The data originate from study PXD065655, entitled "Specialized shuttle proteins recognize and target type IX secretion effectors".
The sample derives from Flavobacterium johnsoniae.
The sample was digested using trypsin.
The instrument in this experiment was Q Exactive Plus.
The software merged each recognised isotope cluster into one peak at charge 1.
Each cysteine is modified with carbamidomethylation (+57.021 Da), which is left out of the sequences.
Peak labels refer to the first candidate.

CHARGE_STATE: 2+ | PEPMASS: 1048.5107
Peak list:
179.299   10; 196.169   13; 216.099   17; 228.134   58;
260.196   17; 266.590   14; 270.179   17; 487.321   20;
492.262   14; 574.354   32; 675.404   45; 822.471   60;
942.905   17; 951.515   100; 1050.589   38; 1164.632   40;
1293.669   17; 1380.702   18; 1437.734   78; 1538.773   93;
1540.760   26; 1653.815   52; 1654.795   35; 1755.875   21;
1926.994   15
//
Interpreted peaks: 260.196: y2 | 487.321: y4 | 574.354: y5 | 675.404: y6 | 822.471: y7 | 951.515: y8 | 1050.589: y9 | 1164.632: y10 | 1293.669: y11 | 1380.702: y12 | 1437.734: y13 | 1538.773: y14 | 1653.815: y15 | 228.134: b2 | 216.099: internal NT
Proposed peptides:
#1 LNNTDTGSENVEFTSNLIK 0.99
Modifications: none; Elemental formula: C88H142N24O35; Calculated monoisotopic mass: 2095.0069 Da; Bond coverage: 14 of 18; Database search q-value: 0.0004; Source protein: Outer membrane receptor for ferrienterochelin and colicins (SAMN05444388_102341, A0A1M5J1B1); Residues: 364-382; Stretches of unproven order: L1-N2, N3-T4, N16-L17, I18-K19